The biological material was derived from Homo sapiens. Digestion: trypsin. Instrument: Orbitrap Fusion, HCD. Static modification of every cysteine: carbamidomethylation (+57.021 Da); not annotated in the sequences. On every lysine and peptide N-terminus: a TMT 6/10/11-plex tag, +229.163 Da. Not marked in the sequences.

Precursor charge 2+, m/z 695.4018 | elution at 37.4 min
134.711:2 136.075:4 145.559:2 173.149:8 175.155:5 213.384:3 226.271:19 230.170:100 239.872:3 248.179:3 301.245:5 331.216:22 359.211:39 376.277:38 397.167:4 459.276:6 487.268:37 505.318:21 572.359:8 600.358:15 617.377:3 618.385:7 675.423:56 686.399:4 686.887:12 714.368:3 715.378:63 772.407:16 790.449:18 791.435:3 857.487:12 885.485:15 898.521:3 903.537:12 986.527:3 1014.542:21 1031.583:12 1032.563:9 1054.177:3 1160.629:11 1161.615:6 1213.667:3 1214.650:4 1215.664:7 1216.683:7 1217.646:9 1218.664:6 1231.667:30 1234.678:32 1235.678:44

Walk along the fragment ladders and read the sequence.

The precursor ion (m/z 695.4018, charge 2+) has a neutral mass of 1388.789 Da.

For the y series, read from the C-terminus and start from water plus a proton (19.018):
y1 376.277: +357.259 = K(+229.16)
y2 505.318: +129.041 = E
y4 675.423: +170.105 = possibly A + V, or G + L/I
y5 790.449: +115.026 = D
y6 903.537: +113.088 = L/I
y7 1031.583: +128.046 = Q
Intact peptide (MH+) less the final y ion: 358.21 = E with the terminal +229.16

For the b series, read from the N-terminus and start from a proton (1.007):
b1 359.211: +358.204 = E with the terminal +229.16
b2 487.268: +128.057 = Q
b3 600.358: +113.090 = L/I
b4 715.378: +115.020 = D
b5 772.407: +57.029 = G
b6 885.485: +113.078 = L/I
b7 1014.542: +129.057 = E
Mass difference, last b ion to MH+ minus H2O: 357.24 = K(+229.16)

Record: peptide EQLDGLEK, matched; mass 1388.792 Da, calculated. The steps do not tell L from I, so the letters chosen there are not shown by the ladders.

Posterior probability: 0.99
Peak identities:
ion	m/z
whole tag	230.170
b4	715.378
y4	675.423
b1	359.211
y1	376.277
b2	487.268
a1	331.216
b7	1014.542
y2	505.318
y5	790.449
b5	772.407
b6	885.485
b3	600.358
y6	903.537
y7	1031.583
precursor-NH3^2	686.887
a6	857.487
a3	572.359
a2	459.276
precursor-H2O^2	686.399
a7	986.527